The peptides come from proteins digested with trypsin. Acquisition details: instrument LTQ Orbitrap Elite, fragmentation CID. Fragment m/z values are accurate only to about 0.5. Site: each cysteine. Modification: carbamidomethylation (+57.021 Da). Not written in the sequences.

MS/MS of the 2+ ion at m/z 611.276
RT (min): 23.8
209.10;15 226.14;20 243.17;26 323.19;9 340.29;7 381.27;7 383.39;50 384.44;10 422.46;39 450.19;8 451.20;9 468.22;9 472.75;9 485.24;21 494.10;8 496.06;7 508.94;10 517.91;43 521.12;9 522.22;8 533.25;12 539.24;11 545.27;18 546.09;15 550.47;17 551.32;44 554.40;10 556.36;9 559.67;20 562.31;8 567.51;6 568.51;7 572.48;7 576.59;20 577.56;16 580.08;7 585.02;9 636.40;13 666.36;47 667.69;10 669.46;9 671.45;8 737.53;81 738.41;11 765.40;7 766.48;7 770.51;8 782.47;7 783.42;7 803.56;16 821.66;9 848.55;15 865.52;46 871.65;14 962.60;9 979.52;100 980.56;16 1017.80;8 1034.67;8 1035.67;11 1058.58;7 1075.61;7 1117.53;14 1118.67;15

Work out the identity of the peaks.
422.46 is y3 +FQK; 551.32 is y4 +E; 666.36 is y5 +D; 737.53 is y6 +A; 865.52 is y7 +Q; 979.52 is y8 +N; 554.40 is y9²⁺ +Q; 243.17 is b2 +NQ; 485.24 is b4 +NQ; 556.36 is b5 +A; 671.45 is b6 +D; 1075.61 is b9 +EFQ; 226.14 is b2-NH3; 340.29 is b3-NH3; 468.22 is b4-NH3; 539.24 is b5-NH3; 782.47 is b7-H2O; 783.42 is b7-NH3; 1058.58 is b9-NH3; 738.41 is y6 isotope; 980.56 is y8 isotope

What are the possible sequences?
NQNQADEFQK
Confidence: 0.99

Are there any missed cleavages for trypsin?
None.